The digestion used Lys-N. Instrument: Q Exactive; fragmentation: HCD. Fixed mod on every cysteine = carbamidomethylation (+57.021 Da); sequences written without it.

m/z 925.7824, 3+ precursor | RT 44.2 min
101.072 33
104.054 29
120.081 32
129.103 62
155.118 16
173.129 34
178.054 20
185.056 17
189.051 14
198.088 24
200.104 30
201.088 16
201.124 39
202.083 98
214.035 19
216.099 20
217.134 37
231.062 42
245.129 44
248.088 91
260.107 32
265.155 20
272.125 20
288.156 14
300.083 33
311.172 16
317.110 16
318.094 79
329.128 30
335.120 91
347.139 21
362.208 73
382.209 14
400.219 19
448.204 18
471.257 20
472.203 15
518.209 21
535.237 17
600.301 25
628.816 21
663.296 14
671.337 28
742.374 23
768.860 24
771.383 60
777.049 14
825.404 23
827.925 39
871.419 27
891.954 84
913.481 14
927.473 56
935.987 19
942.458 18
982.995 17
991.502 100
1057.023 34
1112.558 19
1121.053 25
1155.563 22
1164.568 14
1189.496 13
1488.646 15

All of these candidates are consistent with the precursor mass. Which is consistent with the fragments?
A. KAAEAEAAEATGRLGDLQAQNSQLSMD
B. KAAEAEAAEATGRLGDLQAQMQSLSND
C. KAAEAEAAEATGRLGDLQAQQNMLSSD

B, i.e. KAAEAEAAEATGRLGDLQAQMQSLSND. Matches among the b and y ions: 13 for A, 21 for B and 14 for C.

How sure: 0.99
Fragment assignments: 248.088 = y(2) +ND | 335.120 = y(3) +S | 448.204 = y(4) +L | 535.237 = y(5) +S | 663.296 = y(6) +Q | 400.219 = b(4) | 471.257 = b(5) +A | 600.301 = b(6) +E | 671.337 = b(7) +A | 742.374 = b(8) +A | 871.419 = b(9) +E | 942.458 = b(10) +A | 628.816 = b(13)++ +TGR | 771.383 = b(16)++ +LGD | 827.925 = b(17)++ +L | 891.954 = b(18)++ +Q | 927.473 = b(19)++ +A | 991.502 = b(20)++ +Q | 1057.023 = b(21)++ +M | 1121.053 = b(22)++ +Q | 1164.568 = b(23)++ +S | 231.062 = y(2)-NH3 | 317.110 = y(3)-H2O | 318.094 = y(3)-NH3 | 518.209 = y(5)-NH3 | 382.209 = b(4)-H2O | 982.995 = b(20)-NH3++ | 1155.563 = b(23)-H2O++ | 173.129 = int(SL-CO) | 198.088 = int(QS-H2O) | 200.104 = int(QA) | 201.088 = int(AE) | 201.124 = int(SL) | 202.083 = int(SN) | 216.099 = int(QS) | 260.107 = int(QM) | 272.125 = int(AAE) | 288.156 = int(SLS) | 329.128 = int(MQS-H2O) | 347.139 = int(MQS) | 101.072 = imm Q | 104.054 = imm M